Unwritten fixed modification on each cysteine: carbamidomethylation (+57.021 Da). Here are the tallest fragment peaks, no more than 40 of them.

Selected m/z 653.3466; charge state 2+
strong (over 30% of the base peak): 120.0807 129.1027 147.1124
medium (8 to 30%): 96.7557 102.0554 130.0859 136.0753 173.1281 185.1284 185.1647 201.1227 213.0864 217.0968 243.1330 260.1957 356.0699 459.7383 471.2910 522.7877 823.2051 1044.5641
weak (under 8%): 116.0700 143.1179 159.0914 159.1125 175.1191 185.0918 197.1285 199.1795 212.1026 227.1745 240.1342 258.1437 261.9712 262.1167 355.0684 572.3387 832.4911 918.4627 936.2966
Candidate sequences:
1. FNPDLFTPNIK | 99%
PTMs: none; Molecular formula: C62H92N14O17; Calculated monoisotopic mass: 1304.6765 Da; Mass error: +1.7 ppm; Backbone bonds with an ion: 6 of 10; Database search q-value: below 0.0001; From protein: Clu domain-containing protein (TRIADDRAFT_28748, B3S4I9); Position in protein: 640-650; Order taken from the database: F1-N2, P3-D4, L5-F6, P8-N9
Peak assignments:
120.08  Imm-F
129.10  y1-H2O
147.11  y1
471.29  y4
1044.56  y9
260.20  y2
130.09  y1-NH3
522.79  y9²⁺
262.12  b2
572.34  y5
832.49  y7

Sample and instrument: Organism of origin: Trichoplax sp. H2. Digestion: trypsin. Data were collected with HCD fragmentation on Q Exactive.